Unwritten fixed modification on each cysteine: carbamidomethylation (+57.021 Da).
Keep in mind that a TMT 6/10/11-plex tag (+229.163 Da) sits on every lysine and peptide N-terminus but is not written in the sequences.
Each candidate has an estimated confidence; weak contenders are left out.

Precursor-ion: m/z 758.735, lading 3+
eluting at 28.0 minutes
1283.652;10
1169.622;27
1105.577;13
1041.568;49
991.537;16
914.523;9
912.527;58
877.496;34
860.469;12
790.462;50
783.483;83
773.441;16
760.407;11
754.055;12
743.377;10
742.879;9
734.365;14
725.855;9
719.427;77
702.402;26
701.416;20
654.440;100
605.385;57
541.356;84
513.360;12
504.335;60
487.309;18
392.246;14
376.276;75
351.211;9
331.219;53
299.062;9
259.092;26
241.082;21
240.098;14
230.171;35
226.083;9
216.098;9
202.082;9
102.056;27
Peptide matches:
  TPIIEEEQNNSANTQK [almost certain, 99%]
Modified residues: only the fixed ones | Bonds covered: 14 of 15 | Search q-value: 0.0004 | Species: Mus musculus | Precursor neutral mass: 2273.183 Da | Order not shown by the fragments: P2-I3
Assigned peaks: 102.056 is imm. E; 202.082 is internal NS; 216.098 is internal NT; 230.171 is cleaved tag; 241.082 is internal EE-H2O; 259.092 is internal EE; 331.219 is b1; 351.211 is y4-H2O^2; 376.276 is y1; 487.309 is y2-NH3; 504.335 is y2; 513.360 is a3; 541.356 is b3; 605.385 is y3; 654.440 is b4; 701.416 is y4-H2O; 702.402 is y4-NH3; 719.427 is y4; 773.441 is y5-NH3; 783.483 is b5; 790.462 is y5; 860.469 is y6-NH3; 877.496 is y6; 912.527 is b6; 991.537 is y7; 1041.568 is b7; 1105.577 is y8; 1169.622 is b8

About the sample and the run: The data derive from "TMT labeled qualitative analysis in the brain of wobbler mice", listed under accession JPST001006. Derived from Mus musculus. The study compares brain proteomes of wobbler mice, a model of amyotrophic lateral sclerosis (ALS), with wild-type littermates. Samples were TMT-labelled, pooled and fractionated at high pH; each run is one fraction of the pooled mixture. The sample: material: brain; tmt mix: wobbler and wild type; fraction: 5. The protein sample was treated with trypsin for digestion. Instrument: Q Exactive.